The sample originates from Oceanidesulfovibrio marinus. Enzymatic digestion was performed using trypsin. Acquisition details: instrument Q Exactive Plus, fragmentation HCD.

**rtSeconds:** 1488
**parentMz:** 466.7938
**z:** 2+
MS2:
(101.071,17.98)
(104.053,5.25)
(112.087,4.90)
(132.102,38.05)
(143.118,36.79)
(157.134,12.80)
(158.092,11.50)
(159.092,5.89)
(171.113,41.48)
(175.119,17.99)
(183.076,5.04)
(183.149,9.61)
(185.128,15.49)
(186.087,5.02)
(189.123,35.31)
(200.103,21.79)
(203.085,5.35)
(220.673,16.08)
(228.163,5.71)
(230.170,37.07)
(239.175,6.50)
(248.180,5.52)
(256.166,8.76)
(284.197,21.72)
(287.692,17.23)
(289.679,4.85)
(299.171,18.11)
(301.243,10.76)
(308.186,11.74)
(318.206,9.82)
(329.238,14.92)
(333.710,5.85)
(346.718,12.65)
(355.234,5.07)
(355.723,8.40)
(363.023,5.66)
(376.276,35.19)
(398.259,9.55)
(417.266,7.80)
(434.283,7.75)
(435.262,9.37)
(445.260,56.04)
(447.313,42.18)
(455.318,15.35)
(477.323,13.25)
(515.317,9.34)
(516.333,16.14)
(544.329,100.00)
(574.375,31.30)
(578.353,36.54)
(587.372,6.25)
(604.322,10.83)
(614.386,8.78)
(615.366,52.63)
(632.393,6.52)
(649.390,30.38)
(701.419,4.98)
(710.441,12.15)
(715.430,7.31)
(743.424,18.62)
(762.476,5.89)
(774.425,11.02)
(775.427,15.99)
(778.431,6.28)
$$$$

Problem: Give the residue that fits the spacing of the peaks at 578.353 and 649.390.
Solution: Measured gap 71.037 versus residue mass 71.037: a match to alanine (A).

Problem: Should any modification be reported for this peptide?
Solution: Yes, record a TMT 6/10/11-plex tag on K7.

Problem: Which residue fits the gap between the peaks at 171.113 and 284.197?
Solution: The difference is 113.084, which corresponds to leucine or isoleucine (L/I), residue mass 113.084.

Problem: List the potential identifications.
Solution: VALAMAK[TMT6plex] (prob. 99%)

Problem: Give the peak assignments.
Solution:
376.276,y1 +K[TMT6plex]
447.313,y2 +A
578.353,y3 +M
649.390,y4 +A
762.476,y5 +L
171.113,b2 +VA
284.197,b3 +L
355.234,b4 +A
143.118,a2
256.166,ALA internal
104.053,imm. M
230.170,cleaved tag

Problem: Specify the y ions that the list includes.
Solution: y1, y2, y3, y4 and y5.

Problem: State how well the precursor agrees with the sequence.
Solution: We calculate m/z 466.7937, so the error is +0.3 ppm.